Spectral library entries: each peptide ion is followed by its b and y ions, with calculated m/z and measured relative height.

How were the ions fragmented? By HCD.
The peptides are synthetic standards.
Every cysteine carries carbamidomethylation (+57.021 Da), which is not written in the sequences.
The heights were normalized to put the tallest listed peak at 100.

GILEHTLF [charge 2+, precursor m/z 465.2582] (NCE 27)
166.086:83.98 y(1),
171.113:46.00 b(2),
279.170:3.00 y(2),
284.197:6.00 b(3),
380.205:29.00 y(6)^2,
436.747:2.00 y(7)^2,
517.277:21.00 y(4),
550.298:9.00 b(5),
646.320:21.00 y(5),
651.346:29.00 b(6),
759.404:100.00 y(6),
764.430:33.01 b(7)

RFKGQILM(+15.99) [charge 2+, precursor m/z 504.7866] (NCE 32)
166.053:100.00 y(1),
279.137:52.00 y(2),
304.177:5.00 b(2),
309.180:4.00 b(5)^2,
365.722:33.01 b(6)^2,
392.221:3.00 y(3),
422.264:13.00 b(7)^2,
432.272:10.00 b(3),
489.293:4.00 b(4),
617.352:34.01 b(5),
730.436:62.01 b(6),
843.520:32.01 b(7)

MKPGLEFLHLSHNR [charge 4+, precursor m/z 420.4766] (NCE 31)
175.119:18.01 y(1),
213.614:4.00 y(3)^2,
255.137:6.00 y(6)^3,
257.130:6.00 y(4)^2,
260.143:9.00 b(2),
289.162:12.00 y(2),
292.831:3.00 y(7)^3,
313.672:9.00 y(5)^2,
341.854:3.00 y(8)^3,
382.202:72.02 y(6)^2,
426.221:21.00 y(3),
438.744:22.00 y(7)^2,
473.921:66.99 y(12)^3,
512.278:37.99 y(8)^2,
513.253:100.00 y(4),
516.620:11.00 y(13)^3,
527.281:4.00 b(9)^2,
576.799:29.00 y(9)^2,
626.337:85.99 y(5),
627.339:25.00 b(11)^2,
633.341:18.01 y(10)^2,
656.344:2.00 b(6),
661.852:68.99 y(11)^2,
710.378:18.01 y(12)^2,
763.396:41.99 y(6),
876.480:11.00 y(7),
1023.548:6.00 y(8),
1152.591:3.00 y(9)